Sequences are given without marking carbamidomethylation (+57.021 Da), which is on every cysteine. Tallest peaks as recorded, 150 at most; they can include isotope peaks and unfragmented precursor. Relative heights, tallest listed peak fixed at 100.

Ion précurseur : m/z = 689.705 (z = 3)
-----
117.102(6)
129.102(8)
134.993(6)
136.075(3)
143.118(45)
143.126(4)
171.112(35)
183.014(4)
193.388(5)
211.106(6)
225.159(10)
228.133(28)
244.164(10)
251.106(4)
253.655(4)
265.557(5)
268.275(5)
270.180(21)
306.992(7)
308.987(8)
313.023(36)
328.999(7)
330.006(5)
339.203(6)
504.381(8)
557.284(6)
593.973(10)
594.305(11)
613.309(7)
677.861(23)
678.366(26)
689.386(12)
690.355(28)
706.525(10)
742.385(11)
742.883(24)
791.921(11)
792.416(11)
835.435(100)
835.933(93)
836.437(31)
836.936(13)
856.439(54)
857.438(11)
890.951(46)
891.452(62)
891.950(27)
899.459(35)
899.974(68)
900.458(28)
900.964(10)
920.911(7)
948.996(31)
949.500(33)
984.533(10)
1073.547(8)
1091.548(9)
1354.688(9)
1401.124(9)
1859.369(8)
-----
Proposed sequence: GLVQSVELQEKPDLAESPK (99%)
Formula: C90H151N23O32; Monoisotopic mass: 2066.0895 Da; Matched intensity: 66%; Bonds covered: 10 of 18; Source protein: Ribosomal RNA-processing protein 7 homolog A (RRP7A, Q9Y3A4); Species: Homo sapiens; Measured neutral mass: 2066.093 Da
Fragment assignments:
- 129.102: y1-18
- 143.118: a2
- 171.112: b2
- 228.133: internal VQ
- 244.164: y2
- 270.180: b3
- 557.284: y10^2+
- 677.861: y12^2+
- 678.366: y12^2+ iso1
- 742.385: y13^2+
- 791.921: y14^2+
- 792.416: y14^2+ iso1
- 835.435: y15^2+
- 835.933: y15^2+ iso1
- 836.437: y15^2+ iso2
- 836.936: y15^2+ iso3
- 856.439: y8
- 857.438: y8 iso1
- 890.951: y16-17^2+
- 891.452: y16-17^2+ iso1
- 891.950: y16-17^2+ iso2
- 899.459: y16^2+
- 948.996: y17^2+
- 949.500: y17^2+ iso1
- 984.533: y9

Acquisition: The analysed material came from Homo sapiens. Precursors were fragmented using HCD.